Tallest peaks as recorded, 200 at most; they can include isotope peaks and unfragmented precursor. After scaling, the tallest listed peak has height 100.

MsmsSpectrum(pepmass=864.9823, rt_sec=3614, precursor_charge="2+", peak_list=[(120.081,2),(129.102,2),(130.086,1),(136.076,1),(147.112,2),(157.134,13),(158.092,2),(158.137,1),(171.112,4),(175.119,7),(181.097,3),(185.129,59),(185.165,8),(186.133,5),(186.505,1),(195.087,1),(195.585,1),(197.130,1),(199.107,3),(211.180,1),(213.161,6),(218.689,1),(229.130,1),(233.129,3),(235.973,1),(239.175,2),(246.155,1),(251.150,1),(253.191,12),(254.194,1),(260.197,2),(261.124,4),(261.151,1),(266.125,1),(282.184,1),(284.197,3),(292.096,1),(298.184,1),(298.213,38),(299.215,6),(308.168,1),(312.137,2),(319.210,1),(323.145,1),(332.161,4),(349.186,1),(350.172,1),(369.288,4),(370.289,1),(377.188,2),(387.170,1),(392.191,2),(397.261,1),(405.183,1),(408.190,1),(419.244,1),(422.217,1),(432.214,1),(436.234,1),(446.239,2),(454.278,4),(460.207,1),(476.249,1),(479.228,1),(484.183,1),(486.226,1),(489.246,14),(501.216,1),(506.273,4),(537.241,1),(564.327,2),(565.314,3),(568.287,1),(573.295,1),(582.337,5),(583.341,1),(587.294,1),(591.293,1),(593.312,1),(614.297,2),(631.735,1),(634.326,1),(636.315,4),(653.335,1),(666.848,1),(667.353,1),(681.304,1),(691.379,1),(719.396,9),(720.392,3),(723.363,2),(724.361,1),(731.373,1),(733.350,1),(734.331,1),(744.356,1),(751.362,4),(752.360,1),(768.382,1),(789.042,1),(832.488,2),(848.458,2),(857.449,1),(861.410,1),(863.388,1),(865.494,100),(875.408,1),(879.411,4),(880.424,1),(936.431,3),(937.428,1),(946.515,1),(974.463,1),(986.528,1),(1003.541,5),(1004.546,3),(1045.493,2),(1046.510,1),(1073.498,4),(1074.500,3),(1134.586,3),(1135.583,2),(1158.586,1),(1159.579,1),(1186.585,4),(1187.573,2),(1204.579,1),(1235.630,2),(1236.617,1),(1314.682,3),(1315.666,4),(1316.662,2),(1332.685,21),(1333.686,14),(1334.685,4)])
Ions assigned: y1 +K 147.112 | y2 +L 260.197 | y3 +H 397.261 | y4 +G 454.278 | y5 +Q 582.337 | y6 +H 719.396 | y7 +L 832.488 | y8 +N 946.515 | y9 +G 1003.541 | y10 +M 1134.586 | y11 +T 1235.630 | b2 +IA 185.129 | b3 +L 298.213 | y1-H2O 129.102 | y1-NH3 130.086 | y5-NH3 565.314 | y9-NH3 986.528 | a2 157.134 | int(PT-CO) 171.112 | int(PT-H2O) 181.097 | int(LV-CO) 185.165 | int(GH) 195.087 | int(VP) 197.130 | int(PT) 199.107 | int(LV) 213.161 | int(LH) 251.150 | int(HQ) 266.125 | int(ALV) 284.197 | int(HQG) 323.145 | int(PTMG) 387.170 | int(GNLH) 422.217 | int(LHQG) 436.234 | int(HQGH) 460.207 | int(PTMGN) 501.216 | int(PTMGNL) 614.297 | a2 isotope 158.137 | b2 isotope 186.133 | b3 isotope 299.215 | y5 isotope 583.341 | y9 isotope 1004.546 | y10 isotope 1135.583
Top hit: IALVPTMGNLHQGHLK
Probability: 99%
Close rivals: none
Modifications: none
Molecular formula: C77H129N23O20S
Calculated monoisotopic mass: 1727.9505 Da
Error: -0.3 ppm
Share of listed intensity explained: 40%
Bond coverage: 13 of 15
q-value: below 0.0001
From protein: Pantothenate synthetase (panC, B4EUD2)
Position in protein: 24-39
Organism: Proteus mirabilis
Precursor neutral mass: 1727.950 Da
Stretches of unproven order: I1-A2, V4-P5

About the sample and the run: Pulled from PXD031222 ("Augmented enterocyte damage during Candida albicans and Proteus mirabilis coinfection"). The study's record names Candida albicans and Proteus mirabilis HI4320. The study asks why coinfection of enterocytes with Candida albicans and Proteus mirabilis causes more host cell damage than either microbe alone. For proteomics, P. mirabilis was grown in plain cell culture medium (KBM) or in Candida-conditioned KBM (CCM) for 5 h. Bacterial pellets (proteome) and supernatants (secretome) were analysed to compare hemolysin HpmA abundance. The sample: strain: HI4320; medium: KBM cell culture medium; treatment: none (unconditioned medium); time: 5 h. The digest was prepared with trypsin. Acquisition was done on Q Exactive HF.